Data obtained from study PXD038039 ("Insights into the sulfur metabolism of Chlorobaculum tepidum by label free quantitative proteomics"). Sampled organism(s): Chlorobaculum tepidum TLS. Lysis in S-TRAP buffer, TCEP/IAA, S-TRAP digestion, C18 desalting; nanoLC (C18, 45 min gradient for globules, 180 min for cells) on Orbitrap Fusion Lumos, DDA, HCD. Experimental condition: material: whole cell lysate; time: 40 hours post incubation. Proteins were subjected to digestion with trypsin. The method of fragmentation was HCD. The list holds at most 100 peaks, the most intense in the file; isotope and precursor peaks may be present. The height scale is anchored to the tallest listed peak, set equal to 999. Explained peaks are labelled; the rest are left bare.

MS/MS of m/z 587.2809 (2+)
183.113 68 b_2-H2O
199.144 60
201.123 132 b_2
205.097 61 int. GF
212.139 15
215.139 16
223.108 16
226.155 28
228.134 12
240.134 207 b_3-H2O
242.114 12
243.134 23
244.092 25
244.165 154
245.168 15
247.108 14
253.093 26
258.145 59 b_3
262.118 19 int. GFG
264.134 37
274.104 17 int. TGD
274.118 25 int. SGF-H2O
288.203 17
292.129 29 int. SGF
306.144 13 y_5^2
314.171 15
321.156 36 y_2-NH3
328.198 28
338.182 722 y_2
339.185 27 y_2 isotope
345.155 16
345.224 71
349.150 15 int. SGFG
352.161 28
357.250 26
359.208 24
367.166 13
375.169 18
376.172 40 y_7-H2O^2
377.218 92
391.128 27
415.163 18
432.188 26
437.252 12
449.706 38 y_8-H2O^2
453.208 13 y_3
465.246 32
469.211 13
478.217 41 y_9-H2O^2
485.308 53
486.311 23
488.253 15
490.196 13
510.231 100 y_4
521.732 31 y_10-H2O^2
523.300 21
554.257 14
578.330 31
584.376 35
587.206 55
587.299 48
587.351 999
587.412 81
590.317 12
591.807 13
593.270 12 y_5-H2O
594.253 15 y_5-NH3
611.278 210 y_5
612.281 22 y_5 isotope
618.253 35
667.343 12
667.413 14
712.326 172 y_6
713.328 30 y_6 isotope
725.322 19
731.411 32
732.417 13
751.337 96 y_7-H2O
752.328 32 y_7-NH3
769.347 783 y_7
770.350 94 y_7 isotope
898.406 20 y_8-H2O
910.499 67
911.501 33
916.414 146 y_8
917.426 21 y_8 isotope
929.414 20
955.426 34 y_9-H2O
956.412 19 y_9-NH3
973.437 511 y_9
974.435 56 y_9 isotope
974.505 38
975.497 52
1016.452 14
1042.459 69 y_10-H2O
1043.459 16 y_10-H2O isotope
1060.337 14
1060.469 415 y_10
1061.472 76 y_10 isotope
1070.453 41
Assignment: LSGFGTTGDYR [firm, 99%]
Molecular formula: C51H76N14O18
Error: +0.9 ppm
Intensity explained: 62%
Backbone bonds with an ion: 9 of 10
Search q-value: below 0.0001
Source protein: Amine oxidase domain-containing protein (CT1357, Q8KCQ6)
Residues: 403-413
Residues the ladder does not order: Y10-R11
Probably co-isolated: VVDQM[+15.9949]VGALPK [z=2] - 199.144: b_2; 244.165: y_2; 314.171: b_3; 357.250: y_3; 485.308: y_5; 584.376: y_6; 731.411: y_7